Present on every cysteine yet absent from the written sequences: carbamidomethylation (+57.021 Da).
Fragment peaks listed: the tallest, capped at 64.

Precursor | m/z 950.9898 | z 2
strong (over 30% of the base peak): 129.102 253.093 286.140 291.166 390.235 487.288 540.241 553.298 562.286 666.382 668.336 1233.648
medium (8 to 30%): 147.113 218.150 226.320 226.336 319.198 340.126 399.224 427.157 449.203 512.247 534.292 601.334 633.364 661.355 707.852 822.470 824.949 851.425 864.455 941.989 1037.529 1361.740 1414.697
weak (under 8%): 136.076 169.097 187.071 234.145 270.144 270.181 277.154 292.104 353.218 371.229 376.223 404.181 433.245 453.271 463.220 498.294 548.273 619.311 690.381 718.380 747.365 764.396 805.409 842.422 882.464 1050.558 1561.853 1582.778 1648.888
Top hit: HDSSLKPVSVSYNPATAK
Match confidence: very strong
PTMs: none
Error: -2.1 ppm
Matched intensity: 57%
Cleavages seen: 15 of 17
Organism: Rattus norvegicus
Fragment ions: y1-H2O at 129.10; Imm-Y at 136.08; y1 at 147.11; int PA at 169.10; y2 at 218.15; b2 at 253.09; int PAT at 270.14; y3 at 319.20; b3 at 340.13; y4 at 390.24; b4 at 427.16; y5 at 487.29; a5 at 512.25; b5 at 540.24; y6 at 601.33; b6 at 668.34; b13++ at 707.85; y7 at 764.40; y16++ at 824.95; b16++ at 842.42; y8 at 851.43; b8 at 864.46; y17++ at 882.46; precursor-H2O++ at 941.99; y10 at 1037.53; b10 at 1050.56; y12 at 1233.65; y13 at 1361.74; b13 at 1414.70; y15 at 1561.85; b15 at 1582.78; y16 at 1648.89

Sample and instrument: organism=Rattus norvegicus. The study asks how androgen deprivation by orchiectomy changes the visual cortex proteome of male Brown Norway rats. It also tests whether brain-targeted estradiol delivery from DHED prodrug eye drops reverses these changes. The discovery comparison is intact (naive) versus orchiectomized rats, n=5 each; a second set compares orchiectomized rats given DHED or vehicle eye drops for 21 days. Recorded for this sample: strain: Brown Norway; material: visual cortex. Proteins were proteolysed with trypsin. The mass spectrometer was Orbitrap Exploris 480.